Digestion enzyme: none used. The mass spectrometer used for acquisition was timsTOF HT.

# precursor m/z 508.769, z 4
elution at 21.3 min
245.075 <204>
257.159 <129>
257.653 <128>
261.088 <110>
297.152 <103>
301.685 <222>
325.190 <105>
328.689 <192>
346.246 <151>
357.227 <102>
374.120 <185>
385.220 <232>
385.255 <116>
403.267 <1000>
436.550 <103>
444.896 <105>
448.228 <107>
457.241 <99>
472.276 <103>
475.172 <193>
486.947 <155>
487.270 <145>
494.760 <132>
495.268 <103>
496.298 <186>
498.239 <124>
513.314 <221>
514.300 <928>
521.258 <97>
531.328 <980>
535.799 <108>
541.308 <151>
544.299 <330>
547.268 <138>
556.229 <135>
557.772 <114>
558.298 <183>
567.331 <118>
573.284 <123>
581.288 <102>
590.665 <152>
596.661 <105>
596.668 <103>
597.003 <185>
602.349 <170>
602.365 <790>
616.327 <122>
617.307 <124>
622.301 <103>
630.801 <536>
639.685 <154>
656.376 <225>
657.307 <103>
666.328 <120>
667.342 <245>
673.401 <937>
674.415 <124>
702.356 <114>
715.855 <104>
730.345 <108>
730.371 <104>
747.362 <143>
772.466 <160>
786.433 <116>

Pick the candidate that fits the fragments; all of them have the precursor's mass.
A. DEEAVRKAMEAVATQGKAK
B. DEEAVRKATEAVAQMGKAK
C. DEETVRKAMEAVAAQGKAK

C, which is DEETVRKAMEAVAAQGKAK. Matching b and y ions: 7 for A, 6 for B and 16 for C.

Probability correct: 0.99
Fragment assignments: y3 (346.246); y4 (403.267); y5 (531.328); y6 (602.365); y6²⁺ (301.685); y7 (673.401); y8 (772.466); y14³⁺ (486.947); y17³⁺ (596.668); y18³⁺ (639.685); b2 (245.075); b3 (374.120); b4 (475.172); b6 (730.345); b11²⁺ (630.801); b13²⁺ (715.855); y4-H2O (385.255); y5-NH3 (514.300); y5-NH3²⁺ (257.653); y7-NH3 (656.376); y7-NH3²⁺ (328.689); b5-H2O (556.229); internal TVR (357.227); internal AQGK (385.220); y17³⁺ iso1 (597.003)